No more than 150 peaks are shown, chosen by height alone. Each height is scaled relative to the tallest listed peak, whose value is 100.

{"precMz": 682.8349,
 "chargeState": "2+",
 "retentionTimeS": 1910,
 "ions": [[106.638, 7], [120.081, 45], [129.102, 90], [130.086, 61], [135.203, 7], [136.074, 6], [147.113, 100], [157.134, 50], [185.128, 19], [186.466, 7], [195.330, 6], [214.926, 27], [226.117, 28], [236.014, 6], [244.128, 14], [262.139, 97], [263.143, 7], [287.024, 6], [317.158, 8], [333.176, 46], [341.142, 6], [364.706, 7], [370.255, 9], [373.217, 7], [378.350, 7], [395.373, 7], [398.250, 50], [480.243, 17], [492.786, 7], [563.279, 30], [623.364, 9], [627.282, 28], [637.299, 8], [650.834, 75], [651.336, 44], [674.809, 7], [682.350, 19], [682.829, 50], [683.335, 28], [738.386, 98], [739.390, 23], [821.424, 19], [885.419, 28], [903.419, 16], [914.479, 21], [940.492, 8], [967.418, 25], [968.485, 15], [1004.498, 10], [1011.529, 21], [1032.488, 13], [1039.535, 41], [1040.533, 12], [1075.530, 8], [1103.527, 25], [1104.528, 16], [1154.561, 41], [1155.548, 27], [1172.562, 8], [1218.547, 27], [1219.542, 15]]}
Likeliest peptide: ALGRPQDM[+15.9949]FADK
Probability: 99%
Also possible: nothing close
PTMs: oxidation on M8; Theoretical neutral mass: 1363.6554 Da; Cleavages seen: 8 of 11; Stretches of unproven order: A1-L2, G3-R4, P5-Q6
Identified fragments: 147.113 y1, 738.386 b7, 262.139 y2, 129.102 y1-H2O, 650.834 prec-CH4SO++, 130.086 y1-NH3, 682.829 prec++, 157.134 a2, 398.250 b4, 333.176 y3, 120.081 imm F, 651.336 prec-CH4SO++ isotope, 1039.535 b10-CH4SO, 1154.561 b11-CH4SO, 563.279 y5-CH4SO, 683.335 prec++ isotope, 226.117 internal-PQ, 627.282 y5, 885.419 b8, 1218.547 b11, 967.418 y8, 1103.527 b10, 739.390 b7 isotope, 821.424 b8-CH4SO, 185.128 b2, 480.243 y4, 903.419 y8-CH4SO, 1104.528 b10 isotope, 1219.542 b11 isotope, 244.128 y2-H2O, 1032.488 b9, 1040.533 b10-CH4SO isotope, 1004.498 a9, 623.364 b6, 370.255 a4, 1075.530 a10, 263.143 y2 isotope, 341.142 internal-PQD

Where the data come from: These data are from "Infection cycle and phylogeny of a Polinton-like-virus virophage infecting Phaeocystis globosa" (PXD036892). Sample details: method: Q Exactive HF. Protein digestion was performed with trypsin. For these spectra the fragmentation method was HCD.